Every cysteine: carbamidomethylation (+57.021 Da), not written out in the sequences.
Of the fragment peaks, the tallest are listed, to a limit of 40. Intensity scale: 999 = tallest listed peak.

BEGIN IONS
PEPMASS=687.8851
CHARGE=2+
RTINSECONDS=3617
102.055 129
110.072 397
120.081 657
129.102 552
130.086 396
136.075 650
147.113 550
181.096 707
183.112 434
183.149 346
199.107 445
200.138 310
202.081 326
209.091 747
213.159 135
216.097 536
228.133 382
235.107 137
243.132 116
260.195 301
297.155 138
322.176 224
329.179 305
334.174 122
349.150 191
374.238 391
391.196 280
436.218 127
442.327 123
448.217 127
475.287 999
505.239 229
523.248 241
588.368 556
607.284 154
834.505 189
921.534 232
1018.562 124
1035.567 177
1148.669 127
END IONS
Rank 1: EPLNSFVITNIK 99%
PTMs: none; Formula: C63H103N15O19; Monoisotopic mass: 1373.7555 Da; Precursor mass error: +0.1 ppm; Matched intensity: 73%; Bonds covered: 9 of 11; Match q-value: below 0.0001
Fragment assignments: 147.113 [y1 +K] | 260.195 [y2 +I] | 374.238 [y3 +N] | 475.287 [y4 +T] | 588.368 [y5 +I] | 834.505 [y7 +FV] | 921.534 [y8 +S] | 1035.567 [y9 +N] | 1148.669 [y10 +L] | 129.102 [y1-H2O] | 130.086 [y1-NH3] | 1018.562 [y9-NH3] | 209.091 [b2-H2O] | 322.176 [b3-H2O] | 436.218 [b4-H2O] | 523.248 [b5-H2O] | 102.055 [a1] | 199.107 [a2] | 200.138 [internal-LN-CO] | 202.081 [internal-NS] | 213.159 [internal-VI] | 216.097 [internal-TN] | 228.133 [internal-LN] | 235.107 [internal-SF] | 329.179 [internal-ITN] | 334.174 [internal-SFV] | 349.150 [internal-NSF] | 448.217 [internal-NSFV] | 120.081 [F immonium]

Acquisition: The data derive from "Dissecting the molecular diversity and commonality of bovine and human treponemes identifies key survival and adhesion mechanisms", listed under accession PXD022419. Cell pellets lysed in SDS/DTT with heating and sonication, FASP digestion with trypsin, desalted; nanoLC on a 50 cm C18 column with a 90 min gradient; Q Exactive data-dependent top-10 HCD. Recorded for this sample: material: cell pellet. Enzyme used for proteolysis: trypsin. The data come from Q Exactive.